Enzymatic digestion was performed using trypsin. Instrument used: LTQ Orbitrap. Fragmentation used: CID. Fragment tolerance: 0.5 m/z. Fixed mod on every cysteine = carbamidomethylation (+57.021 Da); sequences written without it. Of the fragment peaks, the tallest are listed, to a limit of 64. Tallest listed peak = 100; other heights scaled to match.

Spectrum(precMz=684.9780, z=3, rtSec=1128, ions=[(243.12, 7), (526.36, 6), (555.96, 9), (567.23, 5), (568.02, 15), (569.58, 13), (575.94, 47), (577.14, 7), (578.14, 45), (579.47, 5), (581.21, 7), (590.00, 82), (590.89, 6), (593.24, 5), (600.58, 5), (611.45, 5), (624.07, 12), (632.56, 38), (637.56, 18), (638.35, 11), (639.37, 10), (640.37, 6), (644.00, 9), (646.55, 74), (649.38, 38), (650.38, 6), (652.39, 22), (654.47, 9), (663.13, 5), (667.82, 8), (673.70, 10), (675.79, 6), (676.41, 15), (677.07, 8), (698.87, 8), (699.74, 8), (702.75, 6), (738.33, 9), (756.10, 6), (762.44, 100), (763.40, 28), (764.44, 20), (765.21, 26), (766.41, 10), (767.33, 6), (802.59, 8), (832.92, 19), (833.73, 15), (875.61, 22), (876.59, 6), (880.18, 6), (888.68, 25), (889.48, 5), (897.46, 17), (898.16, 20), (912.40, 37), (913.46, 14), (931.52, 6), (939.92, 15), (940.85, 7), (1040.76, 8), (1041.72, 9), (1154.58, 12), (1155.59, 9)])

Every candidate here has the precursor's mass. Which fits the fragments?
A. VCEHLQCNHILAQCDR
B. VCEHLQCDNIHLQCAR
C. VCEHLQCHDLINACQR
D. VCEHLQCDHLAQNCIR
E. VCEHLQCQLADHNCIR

Answer: A, VCEHLQCNHILAQCDR.

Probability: 99%
Identified fragments:
526.36	b4
555.96	y13 3+
578.14	y4
590.00	b9 2+
611.45	a5
637.56	b10-H2O 2+
644.00	y10 2+
646.55	b10 2+
649.38	y5
650.38	y5 iso1
652.39	y15 3+
698.87	y11-H2O 2+
738.33	b12 2+
762.44	y6
763.40	y6 iso1
802.59	b13 2+
832.92	y13 2+
875.61	y7
876.59	y7 iso1
888.68	y14-H2O 2+
897.46	y14 2+
939.92	b15 2+